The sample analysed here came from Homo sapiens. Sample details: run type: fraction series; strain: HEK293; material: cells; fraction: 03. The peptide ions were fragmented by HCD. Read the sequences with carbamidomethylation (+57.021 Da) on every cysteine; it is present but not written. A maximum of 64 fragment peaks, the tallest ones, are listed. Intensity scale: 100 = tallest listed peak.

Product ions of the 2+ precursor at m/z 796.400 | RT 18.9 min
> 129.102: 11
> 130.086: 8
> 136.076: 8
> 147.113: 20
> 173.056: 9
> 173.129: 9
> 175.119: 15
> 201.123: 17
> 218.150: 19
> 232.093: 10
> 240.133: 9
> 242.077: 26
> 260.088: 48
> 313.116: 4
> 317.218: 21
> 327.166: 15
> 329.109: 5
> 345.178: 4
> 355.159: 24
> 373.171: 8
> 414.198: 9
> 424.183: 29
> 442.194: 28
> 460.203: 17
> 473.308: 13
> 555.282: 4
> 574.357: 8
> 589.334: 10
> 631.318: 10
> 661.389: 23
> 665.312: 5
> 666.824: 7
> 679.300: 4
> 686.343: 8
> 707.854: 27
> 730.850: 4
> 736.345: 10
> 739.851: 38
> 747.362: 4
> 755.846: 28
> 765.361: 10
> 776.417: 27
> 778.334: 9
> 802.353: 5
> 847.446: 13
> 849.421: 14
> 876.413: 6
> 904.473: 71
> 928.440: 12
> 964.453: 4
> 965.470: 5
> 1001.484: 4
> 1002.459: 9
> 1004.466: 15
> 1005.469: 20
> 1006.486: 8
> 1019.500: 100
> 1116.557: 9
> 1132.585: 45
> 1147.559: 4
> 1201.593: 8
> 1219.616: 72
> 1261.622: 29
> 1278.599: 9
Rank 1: DGSLSLDGADSTGVVAK
Certainty: confident, 99%
Molecular formula: C65H110N18O28; Calculated mass: 1590.7737 Da; Explained intensity: 60%; Backbone bonds with an ion: 14 of 16; Observed mass: 1590.785 Da; Residues the ladder does not order: D1-G2, G13-V14
Fragment annotation:
y11 1019.500
y13 1219.616
y10 904.473
b3 260.088
y12 1132.585
b5-H2O 442.194
y8 776.417
b3-H2O 242.077
b4-H2O 355.159
y7 661.389
y3 317.218
y1 147.113
y2 218.150
b5 460.203
y2-NH3 201.123
y5 473.308
y9 847.446
y1-H2O 129.102
a3 232.093
b2 173.056
b4 373.171
y1-NH3 130.086
y6 574.357
a4 345.178
b6-H2O 555.282
y11-H2O 1001.484